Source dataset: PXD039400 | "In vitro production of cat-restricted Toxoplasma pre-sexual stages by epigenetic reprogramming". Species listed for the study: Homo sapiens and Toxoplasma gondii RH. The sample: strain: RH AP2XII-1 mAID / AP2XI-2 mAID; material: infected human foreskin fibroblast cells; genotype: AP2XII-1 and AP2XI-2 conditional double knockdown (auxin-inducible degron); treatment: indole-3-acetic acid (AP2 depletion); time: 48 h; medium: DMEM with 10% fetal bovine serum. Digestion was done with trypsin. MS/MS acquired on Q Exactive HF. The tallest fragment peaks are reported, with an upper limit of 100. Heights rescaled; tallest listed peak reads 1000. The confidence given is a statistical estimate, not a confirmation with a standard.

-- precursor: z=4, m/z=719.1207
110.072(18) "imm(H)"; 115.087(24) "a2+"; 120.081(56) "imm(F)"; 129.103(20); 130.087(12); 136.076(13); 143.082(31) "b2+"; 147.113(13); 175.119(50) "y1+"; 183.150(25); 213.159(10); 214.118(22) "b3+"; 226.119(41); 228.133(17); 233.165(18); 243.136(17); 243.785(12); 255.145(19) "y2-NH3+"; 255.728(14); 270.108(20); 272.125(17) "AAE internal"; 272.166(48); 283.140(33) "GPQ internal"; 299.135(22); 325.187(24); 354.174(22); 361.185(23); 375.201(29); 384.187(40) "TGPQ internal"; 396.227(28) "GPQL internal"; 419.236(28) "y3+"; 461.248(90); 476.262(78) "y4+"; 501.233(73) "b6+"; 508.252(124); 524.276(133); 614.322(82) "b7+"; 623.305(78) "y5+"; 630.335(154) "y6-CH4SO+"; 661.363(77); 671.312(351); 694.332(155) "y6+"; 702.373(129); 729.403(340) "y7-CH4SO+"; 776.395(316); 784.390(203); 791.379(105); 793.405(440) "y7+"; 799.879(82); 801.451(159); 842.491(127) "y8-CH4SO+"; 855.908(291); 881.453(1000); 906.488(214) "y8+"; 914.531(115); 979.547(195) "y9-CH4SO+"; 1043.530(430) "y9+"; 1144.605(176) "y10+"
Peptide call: AAAESALFTGPQLEETLTHLVAM(ox)GFPR (confident)
Intensity explained: 45% | From protein: UV excision repair protein RAD23 (BN1205_050540, A0A0F7UT30) | Measured neutral mass: 2872.454 Da